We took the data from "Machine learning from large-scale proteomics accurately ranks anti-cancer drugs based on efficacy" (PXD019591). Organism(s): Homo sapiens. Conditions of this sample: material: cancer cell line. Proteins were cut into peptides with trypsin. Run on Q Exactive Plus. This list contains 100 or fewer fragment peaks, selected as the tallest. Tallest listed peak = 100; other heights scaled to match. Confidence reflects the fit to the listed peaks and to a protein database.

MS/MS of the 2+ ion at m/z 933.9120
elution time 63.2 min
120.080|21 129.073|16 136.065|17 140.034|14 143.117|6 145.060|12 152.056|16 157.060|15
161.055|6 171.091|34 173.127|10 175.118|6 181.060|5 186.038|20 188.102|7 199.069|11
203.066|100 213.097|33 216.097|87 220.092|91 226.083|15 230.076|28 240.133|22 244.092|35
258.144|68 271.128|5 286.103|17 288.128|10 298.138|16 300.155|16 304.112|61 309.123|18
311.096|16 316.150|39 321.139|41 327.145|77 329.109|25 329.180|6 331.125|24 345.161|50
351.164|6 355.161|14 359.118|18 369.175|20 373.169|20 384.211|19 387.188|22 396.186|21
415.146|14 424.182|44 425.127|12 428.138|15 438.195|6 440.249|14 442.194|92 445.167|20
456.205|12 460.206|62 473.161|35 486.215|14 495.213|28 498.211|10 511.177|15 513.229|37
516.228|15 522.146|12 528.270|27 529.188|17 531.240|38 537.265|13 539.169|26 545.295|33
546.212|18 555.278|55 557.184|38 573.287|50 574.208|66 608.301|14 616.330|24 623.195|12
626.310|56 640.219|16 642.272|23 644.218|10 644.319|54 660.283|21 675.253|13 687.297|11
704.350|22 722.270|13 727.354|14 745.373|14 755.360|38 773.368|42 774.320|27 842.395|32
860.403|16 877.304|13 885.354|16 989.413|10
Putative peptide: SGLSDLAESLTNDNETNS
Match probability: 99%
Other contenders: none in contention
Molecular formula: C73H119N21O36; Monoisotopic mass: 1865.8127 Da; Share of listed intensity explained: 47%; Bonds covered: 9 of 17; Source protein: THO complex subunit 1 (THOC1, Q96FV9); Protein positions: 640-657; Order not shown by the fragments: S1-G2, S4-D5, L10-E15, N17-S18
Marked peaks: y2 at 220.092, y3 at 321.139, b2 at 145.060, b3 at 258.144, b5 at 460.206, b6 at 573.287, b7 at 644.319, b8 at 773.368, b9 at 860.403, y2-NH3 at 203.066, y3-NH3 at 304.112, y5-H2O at 546.212, y8-NH3 at 877.304, y9-H2O at 989.413, b3-H2O at 240.133, b5-H2O at 442.194, b6-H2O at 555.278, b7-H2O at 626.310, b8-H2O at 755.360, b9-H2O at 842.395, a6 at 545.295, a7 at 616.330, a8 at 745.373, internal-LSD-H2O at 298.138, internal-DLA at 300.155, internal-LSD at 316.150, internal-LTN at 329.180, internal-TND at 331.125, internal-DNE at 359.118, internal-GLSD at 373.169, internal-SDLA at 387.188, internal-TNDN at 445.167, internal-NDNE at 473.161